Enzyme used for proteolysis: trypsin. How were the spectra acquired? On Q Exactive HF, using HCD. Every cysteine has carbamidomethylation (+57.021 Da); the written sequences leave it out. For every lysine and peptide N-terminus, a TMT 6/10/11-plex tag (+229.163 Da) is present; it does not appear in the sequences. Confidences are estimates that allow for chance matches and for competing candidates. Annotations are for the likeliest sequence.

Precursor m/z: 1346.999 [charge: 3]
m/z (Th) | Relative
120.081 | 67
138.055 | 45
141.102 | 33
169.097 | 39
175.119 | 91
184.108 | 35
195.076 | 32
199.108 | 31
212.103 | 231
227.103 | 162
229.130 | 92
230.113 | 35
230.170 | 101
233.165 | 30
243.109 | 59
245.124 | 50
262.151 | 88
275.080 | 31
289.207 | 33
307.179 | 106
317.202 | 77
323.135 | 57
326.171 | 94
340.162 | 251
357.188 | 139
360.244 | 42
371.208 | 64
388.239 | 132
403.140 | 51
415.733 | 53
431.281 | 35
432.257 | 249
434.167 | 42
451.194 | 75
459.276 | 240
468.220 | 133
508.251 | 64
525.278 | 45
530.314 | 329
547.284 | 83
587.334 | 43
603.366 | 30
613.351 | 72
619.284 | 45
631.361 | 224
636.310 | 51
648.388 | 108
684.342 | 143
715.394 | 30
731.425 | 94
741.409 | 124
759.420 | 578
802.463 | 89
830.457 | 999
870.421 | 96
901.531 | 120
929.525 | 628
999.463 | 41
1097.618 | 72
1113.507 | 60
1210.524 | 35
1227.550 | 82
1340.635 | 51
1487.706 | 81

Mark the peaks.
mz,ion
120.081,imm(F)
141.102,internal PA-CO
169.097,internal PA
175.119,y1
184.108,internal PN-CO
199.108,internal PE-CO
212.103,internal PN
227.103,internal PE
230.113,internal TQ
230.170,tag ion
243.109,internal NQ
245.124,y2-NH3
262.151,y2
275.080,internal CN
289.207,a1
317.202,b1
326.171,internal PEV
340.162,internal PNQ
360.244,a2
388.239,b2
403.140,internal CNQ
431.281,a3
432.257,y4
459.276,b3
468.220,internal PNQQ
508.251,internal PAPNQ
530.314,b4
547.284,y5
603.366,a5
613.351,b5-H2O
631.361,b5
636.310,internal PAPNQQ
684.342,y6
731.425,a6
741.409,b6-H2O
759.420,b6
802.463,a7
830.457,b7
870.421,y7
901.531,a8
929.525,b8
999.463,y8
1097.618,b10
1113.507,y9
1210.524,y10-NH3
1227.550,y10
1340.635,y11
1487.706,y12

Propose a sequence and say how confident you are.
* SAAATQAVPAPNQQPEVFCNQIFINNEWHDAVSR - high